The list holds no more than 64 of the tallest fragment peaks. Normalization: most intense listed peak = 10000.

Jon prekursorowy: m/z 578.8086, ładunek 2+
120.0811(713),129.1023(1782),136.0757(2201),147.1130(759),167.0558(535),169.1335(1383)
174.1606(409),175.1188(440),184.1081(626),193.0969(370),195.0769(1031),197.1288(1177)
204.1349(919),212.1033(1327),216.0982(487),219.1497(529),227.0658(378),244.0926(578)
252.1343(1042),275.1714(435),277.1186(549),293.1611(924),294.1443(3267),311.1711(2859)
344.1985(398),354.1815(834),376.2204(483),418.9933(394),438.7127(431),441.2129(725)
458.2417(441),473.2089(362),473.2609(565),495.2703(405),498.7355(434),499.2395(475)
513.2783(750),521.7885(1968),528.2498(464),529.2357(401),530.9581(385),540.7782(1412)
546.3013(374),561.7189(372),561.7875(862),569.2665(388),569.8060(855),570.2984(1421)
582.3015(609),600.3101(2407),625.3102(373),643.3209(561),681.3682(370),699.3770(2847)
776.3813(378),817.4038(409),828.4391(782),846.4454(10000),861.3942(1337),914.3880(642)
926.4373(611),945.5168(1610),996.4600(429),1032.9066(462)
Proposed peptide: NPVFVSHTAGK
Probability: 0.99
Runners-up: none found
PTMs: none; Theoretical neutral mass: 1155.6037 Da; Precursor mass error: -0.9 ppm; Cleavages seen: 10 of 10; Protein: Small ribosomal subunit protein uS7 (RPS5, Q5AG43); Residues: 66-76
Peak assignments:
120.0811	Imm-F
129.1023	y1-H2O
147.1130	y1
169.1335	PV-CO internal
184.1081	a2
195.0769	b2-NH3
197.1288	PV internal
204.1349	y2
212.1033	b2
275.1714	y3
293.1611	b3-H2O
294.1443	b3-NH3
311.1711	b3
344.1985	PVF internal
376.2204	y4
441.2129	b4-NH3
458.2417	b4
473.2609	y9²⁺
495.2703	y5-H2O
513.2783	y5
521.7885	y10²⁺
569.8060	precursor-H2O²⁺
570.2984	precursor-NH3²⁺
582.3015	y6-H2O
600.3101	y6
681.3682	y7-H2O
699.3770	y7
828.4391	y8-H2O
846.4454	y8
945.5168	y9

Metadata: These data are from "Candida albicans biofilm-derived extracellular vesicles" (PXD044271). Organism of origin: Candida albicans. Sample details: strain: SC5314; material: biofilm-derived extracellular vesicles; medium: RPMI 1640 with HEPES; time: 48 h biofilm growth. Protease used: trypsin. Acquisition was done on Q Exactive HF.